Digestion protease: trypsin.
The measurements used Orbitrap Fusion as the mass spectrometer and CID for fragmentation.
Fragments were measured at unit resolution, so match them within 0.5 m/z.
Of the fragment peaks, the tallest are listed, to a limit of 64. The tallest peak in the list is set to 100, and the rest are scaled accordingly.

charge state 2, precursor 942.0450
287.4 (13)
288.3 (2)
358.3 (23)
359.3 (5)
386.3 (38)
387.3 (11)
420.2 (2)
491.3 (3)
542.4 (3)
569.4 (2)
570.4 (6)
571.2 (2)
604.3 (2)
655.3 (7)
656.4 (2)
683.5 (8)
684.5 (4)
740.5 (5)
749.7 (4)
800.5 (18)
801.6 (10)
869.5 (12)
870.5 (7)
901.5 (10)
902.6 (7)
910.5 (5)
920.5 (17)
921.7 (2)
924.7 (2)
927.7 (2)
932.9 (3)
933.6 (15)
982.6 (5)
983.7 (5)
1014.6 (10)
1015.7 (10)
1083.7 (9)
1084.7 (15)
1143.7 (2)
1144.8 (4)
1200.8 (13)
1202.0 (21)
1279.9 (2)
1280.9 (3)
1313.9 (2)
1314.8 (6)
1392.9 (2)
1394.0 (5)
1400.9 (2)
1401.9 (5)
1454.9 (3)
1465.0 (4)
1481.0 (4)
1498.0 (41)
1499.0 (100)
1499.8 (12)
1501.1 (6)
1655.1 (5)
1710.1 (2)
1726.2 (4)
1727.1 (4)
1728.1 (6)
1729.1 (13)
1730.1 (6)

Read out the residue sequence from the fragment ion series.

Neutral precursor mass: 1882.075 Da, from m/z 942.0450 at charge 2+.

y series read C-terminus first; origin at water plus a proton (19.018):
y 420.2: +401.2 = a stretch that the mass alone does not identify
y 491.3: +71.1 = A
y 604.3: +113.0 = L/I
y 800.5: +196.2 = a mass that would fit P + V
y 901.5: +101.0 = T
y 1014.6: +113.1 = L/I
y 1143.7: +129.1 = E
y 1200.8: +57.1 = G
y 1313.9: +113.1 = L/I
y 1400.9: +87.0 = S
y 1498.0: +97.1 = P
From the end of the y ladder to the whole peptide (MH+): 385.1 = a mass that would fit R, or G + V, after taking off the terminal +229.16

From a start of one proton (1.007), the b ions read from the N-terminal end:
b1 287.4: +286.4 = G with the terminal +229.16
b2 386.3: +98.9 = V
b4 570.4: +184.1 = a mass that would fit A + L/I, or P + S
b5 683.5: +113.1 = L/I
b6 740.5: +57.0 = G
b7 869.5: +129.0 = E
b8 982.6: +113.1 = L/I
b9 1083.7: +101.1 = T
b11 1279.9: +196.2 = a mass that would fit P + V
b12 1392.9: +113.0 = L/I

Result: [TMT6plex]-GVPSLGELT[gap 196.2]LA[gap 401.2], incomplete where a mass is shown. I and L are not distinguished.

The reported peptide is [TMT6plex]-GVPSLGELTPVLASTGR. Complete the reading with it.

196.2 Da is PV, whose residues add up to 196.121.
401.2 Da is STGR, whose residues add up to 401.202.
Whole peptide: calculated 1882.073 Da, measured 1882.075.

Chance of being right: 99%
Marked peaks:
ion	m/z
y15+	1498.0
b2+	386.3
a2+	358.3
y8+	800.5
b1+	287.4
y12+	1200.8
b7+	869.5
b2+ isotope	387.3
y8+ isotope	801.6
y10+	1014.6
y9+	901.5
b9+	1083.7
b5+	683.5
b7+ isotope	870.5
y9+ isotope	902.6
b4+	570.4
b8+	982.6
b6+	740.5
b5+ isotope	684.5
y15++	749.7
y15-NH3+	1481.0
y5+	491.3
a4+	542.4
y11+	1143.7
b12+	1392.9
b4+ isotope	571.2
b11+	1279.9
y4+	420.2
y6+	604.3
y13+	1313.9
y14+	1400.9